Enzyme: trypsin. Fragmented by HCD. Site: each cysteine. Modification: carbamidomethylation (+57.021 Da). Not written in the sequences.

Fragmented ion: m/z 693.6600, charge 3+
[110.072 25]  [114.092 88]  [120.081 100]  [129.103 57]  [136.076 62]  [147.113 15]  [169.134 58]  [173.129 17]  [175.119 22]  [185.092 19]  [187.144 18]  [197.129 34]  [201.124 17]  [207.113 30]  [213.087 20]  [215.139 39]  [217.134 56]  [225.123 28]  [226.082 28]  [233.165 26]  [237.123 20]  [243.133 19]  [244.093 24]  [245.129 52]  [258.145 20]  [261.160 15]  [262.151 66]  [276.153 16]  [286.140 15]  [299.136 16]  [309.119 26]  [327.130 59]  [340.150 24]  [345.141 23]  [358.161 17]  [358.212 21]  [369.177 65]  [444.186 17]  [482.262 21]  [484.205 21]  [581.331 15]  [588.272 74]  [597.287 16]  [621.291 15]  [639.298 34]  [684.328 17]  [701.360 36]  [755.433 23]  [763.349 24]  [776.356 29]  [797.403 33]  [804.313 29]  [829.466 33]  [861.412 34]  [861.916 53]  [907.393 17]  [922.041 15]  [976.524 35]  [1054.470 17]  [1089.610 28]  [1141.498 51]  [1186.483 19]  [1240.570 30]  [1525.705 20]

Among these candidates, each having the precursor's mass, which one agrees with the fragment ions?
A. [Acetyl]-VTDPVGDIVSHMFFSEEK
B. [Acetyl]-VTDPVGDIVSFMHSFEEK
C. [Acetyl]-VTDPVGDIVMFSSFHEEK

B - [Acetyl]-VTDPVGDIVSFMHSFEEK. Series b and y, matched ions: 11 for A, 13 for B and 10 for C.

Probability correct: 99%
Peak annotations:
  147.113 y1
  276.153 y2
  639.298 y5
  776.356 y6
  907.393 y7
  1054.470 y8
  1141.498 y9
  1240.570 y10
  1525.705 y13
  763.349 y13++
  861.412 y15++
  243.133 b2
  358.161 b3
  129.103 y1-H2O
  258.145 y2-H2O
  621.291 y5-H2O
  225.123 b2-H2O
  340.150 b3-H2O
  114.092 a1
  215.139 a2
  286.140 int GDI
  369.177 int DPVG
  482.262 int PVGDI
  581.331 int PVGDIV
  110.072 H immonium
  120.081 F immonium
  861.916 y15++ iso1